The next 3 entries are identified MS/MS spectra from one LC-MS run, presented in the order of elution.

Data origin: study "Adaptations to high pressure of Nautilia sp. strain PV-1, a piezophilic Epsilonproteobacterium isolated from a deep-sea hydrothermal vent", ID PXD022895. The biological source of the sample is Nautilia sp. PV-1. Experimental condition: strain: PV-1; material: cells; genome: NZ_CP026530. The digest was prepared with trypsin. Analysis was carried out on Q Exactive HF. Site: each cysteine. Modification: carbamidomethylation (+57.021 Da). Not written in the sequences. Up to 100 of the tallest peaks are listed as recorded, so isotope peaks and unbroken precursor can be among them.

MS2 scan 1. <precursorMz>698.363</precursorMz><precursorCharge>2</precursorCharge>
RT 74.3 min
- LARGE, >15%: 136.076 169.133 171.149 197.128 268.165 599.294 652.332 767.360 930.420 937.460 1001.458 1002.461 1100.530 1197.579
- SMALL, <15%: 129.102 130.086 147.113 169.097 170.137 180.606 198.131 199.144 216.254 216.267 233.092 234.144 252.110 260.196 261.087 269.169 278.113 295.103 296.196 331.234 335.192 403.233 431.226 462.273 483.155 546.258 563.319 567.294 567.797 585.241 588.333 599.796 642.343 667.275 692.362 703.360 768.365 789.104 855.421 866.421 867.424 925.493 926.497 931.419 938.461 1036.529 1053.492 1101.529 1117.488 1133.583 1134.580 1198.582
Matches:
1. VVPVAYDGM[+15.9949]ITSK | very strong, 99%
Elemental formula: C62H102N14O20S
Calculated monoisotopic mass: 1394.7116 Da
Observed mass: 1394.711 Da
Explained peaks:
y1-18: 129.102
y1-17: 130.086
immonium Y: 136.076
y1: 147.113
VP-28 internal: 169.133
VP-28 internal iso1: 170.137
a2: 171.149
VP internal: 197.128
VP internal iso1: 198.131
b2: 199.144
y2: 234.144
PVA internal: 268.165
PVA internal iso1: 269.169
b3: 296.196
y3: 335.192
PVAY internal: 431.226
YDGM[+15.9949] internal: 483.155
PVAYD internal: 546.258
y11-64^2: 567.294
y11-64^2 iso1: 567.797
y6-64: 588.333
y11^2: 599.294
y11^2 iso1: 599.796
y6: 652.332
y7-64: 703.360
y7: 767.360
y7 iso1: 768.365
y8-64: 866.421
y8-64 iso1: 867.424
y8: 930.420
y8 iso1: 931.419
y9-64: 937.460
y9-64 iso1: 938.461
y9: 1001.458
y9 iso1: 1002.461
y10-64: 1036.529
y10: 1100.530
y10 iso1: 1101.529
y11-64: 1133.583
y11-64 iso1: 1134.580
y11: 1197.579
y11 iso1: 1198.582

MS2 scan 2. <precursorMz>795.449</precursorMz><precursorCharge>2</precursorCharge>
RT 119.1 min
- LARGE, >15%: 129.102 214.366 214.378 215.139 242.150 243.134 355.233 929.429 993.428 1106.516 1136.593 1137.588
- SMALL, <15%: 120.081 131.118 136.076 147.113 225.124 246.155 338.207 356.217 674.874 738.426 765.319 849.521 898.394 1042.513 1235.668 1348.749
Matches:
1. IQLVGDDLFVTNKK | strong, 90%
Elemental formula: C72H120N18O22
Calculated monoisotopic mass: 1588.8825 Da
Observed mass: 1588.883 Da
Explained peaks:
immonium F: 120.081
y1-18: 129.102
y1: 147.113
b2-17: 225.124
b2: 242.150
b3-17: 338.207
b3: 355.233
y12^2: 674.874
y7: 849.521
y10: 1136.593
y10 iso1: 1137.588
y11: 1235.668
y12: 1348.749
Probably co-isolated: ELLEIDLEQM[+15.9949]DAR [z=2] - b2 243.134, y2 246.155, b3 356.217, y6 765.319, y8 993.428, y9 1106.516

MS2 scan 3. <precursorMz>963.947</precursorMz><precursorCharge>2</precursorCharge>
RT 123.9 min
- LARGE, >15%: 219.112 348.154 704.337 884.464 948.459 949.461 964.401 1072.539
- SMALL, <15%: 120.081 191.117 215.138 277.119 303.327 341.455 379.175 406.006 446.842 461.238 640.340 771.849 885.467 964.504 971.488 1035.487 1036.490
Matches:
1. AFELSNETSPFPEVM[+15.9949]GR | strong, 90%
Elemental formula: C84H127N21O29S
Calculated monoisotopic mass: 1925.8829 Da
Observed mass: 1925.879 Da
Explained peaks:
immonium F: 120.081
a2: 191.117
b2: 219.112
FE internal: 277.119
b3: 348.154
y3: 379.175
b4: 461.238
y6-64: 640.340
y6: 704.337
y8-64: 884.464
y8-64 iso1: 885.467
y8: 948.459
y8 iso1: 949.461
y9-64: 971.488
y9: 1035.487
y9 iso1: 1036.490
y10-64: 1072.539